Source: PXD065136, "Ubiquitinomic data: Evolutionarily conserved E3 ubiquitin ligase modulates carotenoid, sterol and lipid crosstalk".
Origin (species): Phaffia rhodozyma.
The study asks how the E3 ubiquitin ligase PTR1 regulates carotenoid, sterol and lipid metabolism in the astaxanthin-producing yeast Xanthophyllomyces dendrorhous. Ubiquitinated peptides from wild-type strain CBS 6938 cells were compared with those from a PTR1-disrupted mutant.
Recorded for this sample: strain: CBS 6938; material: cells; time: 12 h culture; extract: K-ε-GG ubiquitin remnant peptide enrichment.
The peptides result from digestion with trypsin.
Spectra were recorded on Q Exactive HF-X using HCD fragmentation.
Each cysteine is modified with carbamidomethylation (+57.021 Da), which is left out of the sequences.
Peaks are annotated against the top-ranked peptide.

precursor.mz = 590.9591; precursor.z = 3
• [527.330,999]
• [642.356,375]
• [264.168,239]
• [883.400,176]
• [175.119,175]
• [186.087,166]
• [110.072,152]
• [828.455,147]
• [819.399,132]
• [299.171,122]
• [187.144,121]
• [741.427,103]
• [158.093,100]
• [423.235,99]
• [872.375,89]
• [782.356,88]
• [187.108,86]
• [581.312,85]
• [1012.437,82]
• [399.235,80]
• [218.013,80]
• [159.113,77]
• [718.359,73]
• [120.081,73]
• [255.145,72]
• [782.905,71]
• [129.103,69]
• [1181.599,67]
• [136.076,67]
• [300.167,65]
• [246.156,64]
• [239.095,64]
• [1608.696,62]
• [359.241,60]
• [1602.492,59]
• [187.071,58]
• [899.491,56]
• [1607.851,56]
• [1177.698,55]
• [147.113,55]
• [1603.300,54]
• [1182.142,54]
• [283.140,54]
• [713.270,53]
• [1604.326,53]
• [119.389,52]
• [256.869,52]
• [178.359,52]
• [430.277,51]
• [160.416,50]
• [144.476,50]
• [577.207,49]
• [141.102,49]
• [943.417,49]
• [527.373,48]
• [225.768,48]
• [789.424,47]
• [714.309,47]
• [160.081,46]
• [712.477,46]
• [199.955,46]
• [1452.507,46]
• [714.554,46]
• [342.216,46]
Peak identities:
175.119	y1 +R
246.156	y2 +A
359.241	y3 +I
430.277	y4 +A
527.330	y5 +P
264.168	y5(2+)
642.356	y6 +D
741.427	y7 +V
828.455	y8 +S
899.491	y9 +A
300.167	b2 +GK[GG]
399.235	b3 +V
872.375	b8
943.417	b9 +A
158.093	y1-NH3
342.216	y3-NH3
283.140	b2-NH3
1012.437	b10-H2O
159.113	int SV-CO
187.071	int GE
187.108	int SV
Shortlist:
#1 GK[GG]VDGDGEASVDPAIAR, 99%
Modifications: a diglycine remnant of ubiquitin on K2
Molecular formula: C72H119N23O29
Theoretical neutral mass: 1769.8544 Da
Precursor error: +0.6 ppm
Bonds covered: 11 of 16
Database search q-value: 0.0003